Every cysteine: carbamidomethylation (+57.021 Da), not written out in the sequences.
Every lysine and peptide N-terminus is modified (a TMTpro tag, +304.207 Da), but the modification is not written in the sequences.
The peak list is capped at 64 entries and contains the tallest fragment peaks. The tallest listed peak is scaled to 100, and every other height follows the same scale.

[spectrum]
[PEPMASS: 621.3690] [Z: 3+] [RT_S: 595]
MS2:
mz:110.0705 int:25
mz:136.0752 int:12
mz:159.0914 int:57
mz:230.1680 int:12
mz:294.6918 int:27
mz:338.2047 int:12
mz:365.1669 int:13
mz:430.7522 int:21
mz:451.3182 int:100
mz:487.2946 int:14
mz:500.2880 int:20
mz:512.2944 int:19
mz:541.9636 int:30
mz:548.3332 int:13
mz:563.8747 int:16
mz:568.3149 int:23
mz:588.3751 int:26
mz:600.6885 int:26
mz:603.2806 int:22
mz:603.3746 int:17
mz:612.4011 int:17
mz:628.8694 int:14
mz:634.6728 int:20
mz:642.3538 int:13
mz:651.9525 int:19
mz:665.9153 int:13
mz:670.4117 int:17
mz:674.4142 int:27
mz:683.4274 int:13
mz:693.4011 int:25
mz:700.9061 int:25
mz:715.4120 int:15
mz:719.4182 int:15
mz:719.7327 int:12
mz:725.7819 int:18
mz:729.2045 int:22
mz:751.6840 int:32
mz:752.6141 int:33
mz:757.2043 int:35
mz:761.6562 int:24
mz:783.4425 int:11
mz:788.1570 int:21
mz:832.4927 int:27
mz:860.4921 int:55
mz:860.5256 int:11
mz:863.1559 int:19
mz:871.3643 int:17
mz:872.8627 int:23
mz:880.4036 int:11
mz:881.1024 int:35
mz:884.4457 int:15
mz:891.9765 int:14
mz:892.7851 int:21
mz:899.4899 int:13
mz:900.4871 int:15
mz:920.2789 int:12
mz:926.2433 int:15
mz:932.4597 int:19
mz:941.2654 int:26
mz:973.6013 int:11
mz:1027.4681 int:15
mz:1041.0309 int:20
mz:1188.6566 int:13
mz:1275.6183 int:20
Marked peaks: 451.3182 [y1 +K] | 588.3751 [y2 +H] | 294.6918 [y2^2+] | 719.4182 [y3 +M] | 715.4120 [y10^2+] | 603.3746 [b3 +QAV] | 674.4142 [b4 +A] | 860.4921 [b5 +W] | 832.4927 [a5] | 110.0705 [immonium H] | 159.0914 [immonium W]
Match: QAVAWLVAMHK (prob. 0.99)
Modifications: only the fixed ones | Calculated monoisotopic mass: 1861.0893 Da | Precursor mass error: -2.2 ppm | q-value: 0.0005 | From protein: Zinc finger FYVE domain-containing protein 21 (ZFYVE21, Q9BQ24) | Position in protein: 213-223 | Observed mass: 1861.085 Da | Stretches of unproven order: A2-V3, L6-A8

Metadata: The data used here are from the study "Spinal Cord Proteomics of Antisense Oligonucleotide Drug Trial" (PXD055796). The sample was sourced from Homo sapiens. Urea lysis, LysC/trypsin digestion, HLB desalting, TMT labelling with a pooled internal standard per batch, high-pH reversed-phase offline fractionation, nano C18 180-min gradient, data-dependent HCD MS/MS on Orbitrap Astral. Recorded for this sample: run type: fraction series; material: spinal cord tissue; extract: high-pH reversed-phase peptide fraction; fraction: 49. The protease used was trypsin. Spectra were recorded on Orbitrap Astral using HCD fragmentation.